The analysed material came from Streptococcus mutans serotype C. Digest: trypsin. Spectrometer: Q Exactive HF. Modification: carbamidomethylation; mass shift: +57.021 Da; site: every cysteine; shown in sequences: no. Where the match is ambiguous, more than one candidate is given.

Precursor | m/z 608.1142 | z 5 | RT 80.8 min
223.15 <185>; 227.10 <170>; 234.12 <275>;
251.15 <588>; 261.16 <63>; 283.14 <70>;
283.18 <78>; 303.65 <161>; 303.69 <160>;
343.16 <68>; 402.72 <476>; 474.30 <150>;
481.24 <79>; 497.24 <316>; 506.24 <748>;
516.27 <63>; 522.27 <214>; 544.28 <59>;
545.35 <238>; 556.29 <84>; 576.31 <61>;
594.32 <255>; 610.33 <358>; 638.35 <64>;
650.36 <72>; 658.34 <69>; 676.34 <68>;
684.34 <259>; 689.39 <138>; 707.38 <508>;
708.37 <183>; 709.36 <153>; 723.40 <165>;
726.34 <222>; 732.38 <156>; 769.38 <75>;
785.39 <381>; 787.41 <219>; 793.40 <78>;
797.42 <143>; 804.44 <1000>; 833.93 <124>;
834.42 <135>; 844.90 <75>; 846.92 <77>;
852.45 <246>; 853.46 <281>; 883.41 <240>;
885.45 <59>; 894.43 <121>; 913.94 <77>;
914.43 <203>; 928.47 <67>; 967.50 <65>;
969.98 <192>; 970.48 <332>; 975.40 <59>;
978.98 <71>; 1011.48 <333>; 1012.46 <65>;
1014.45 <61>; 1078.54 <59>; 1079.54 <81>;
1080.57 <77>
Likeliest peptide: LHTELLKEDTLHDFYTLYPGKFNNK
Chance of being right: 99%
Not ruled out: none
Elemental formula: C141H210N34O41; Theoretical neutral mass: 3035.5393 Da; Backbone bonds with an ion: 12 of 24; Source protein: Alpha-1,4 glucan phosphorylase (IGS65_001035, A0AAX1K3M9); Residues: 426-450; Observed mass: 3035.535 Da; Stretches of unproven order: L1-H2, T3-E4, L6-F14, F22-N23, N24-K25
Annotation: {"a2": 223.15, "b2": 251.15, "y2": 261.16, "internal-PGK": 283.18, "y7^2": 402.72, "b4": 481.24, "y4": 522.27, "b5-18": 576.31, "b5": 594.32, "b11-18^2": 638.35, "y5": 650.36, "b6-18": 689.39, "y6": 707.38, "y7-17": 787.41, "y7": 804.44, "b14^2": 846.92, "b15^2": 928.47, "y8": 967.50, "b16-18^2": 969.98, "b16-17^2": 970.48, "b16^2": 978.98, "y9": 1080.57}